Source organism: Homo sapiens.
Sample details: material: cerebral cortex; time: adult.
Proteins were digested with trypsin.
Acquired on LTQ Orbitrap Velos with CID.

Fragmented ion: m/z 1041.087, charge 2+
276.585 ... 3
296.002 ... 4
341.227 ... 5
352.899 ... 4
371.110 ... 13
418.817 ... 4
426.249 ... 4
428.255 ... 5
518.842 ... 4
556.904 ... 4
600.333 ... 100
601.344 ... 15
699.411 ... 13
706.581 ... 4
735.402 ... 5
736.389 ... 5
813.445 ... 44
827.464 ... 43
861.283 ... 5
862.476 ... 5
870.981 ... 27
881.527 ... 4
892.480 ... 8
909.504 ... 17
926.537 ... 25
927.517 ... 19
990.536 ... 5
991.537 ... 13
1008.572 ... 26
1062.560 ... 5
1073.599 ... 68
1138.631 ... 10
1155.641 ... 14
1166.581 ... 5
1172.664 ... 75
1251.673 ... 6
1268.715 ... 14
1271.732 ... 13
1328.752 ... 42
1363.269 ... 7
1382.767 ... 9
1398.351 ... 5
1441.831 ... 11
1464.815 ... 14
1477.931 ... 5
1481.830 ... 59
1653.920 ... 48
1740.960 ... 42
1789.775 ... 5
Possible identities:
1. NLISPDLGVVFLNVPENLK - 0.99
Modifications: none | Chemical formula: C96H157N23O28 | Calculated mass: 2080.1568 Da | Intensity explained: 86% | Bond coverage: 12 of 18 | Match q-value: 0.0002 | Protein's organism: Homo sapiens | Measured neutral mass: 2080.159 Da
Ions assigned:
b4: 428.255
y5: 600.333
y6: 699.411
b7-H2O: 735.402
b7-NH3: 736.389
y7: 813.445
y15 2+: 827.464
y16-NH3 2+: 862.476
y16 2+: 870.981
b9-NH3: 892.480
b9: 909.504
y8: 926.537
y17 2+: 927.517
b10-NH3: 991.537
b10: 1008.572
y9: 1073.599
b11: 1155.641
y10: 1172.664
b12: 1268.715
y11: 1271.732
y12: 1328.752
b13: 1382.767
y13: 1441.831
b14-NH3: 1464.815
b14: 1481.830
y15: 1653.920
y16: 1740.960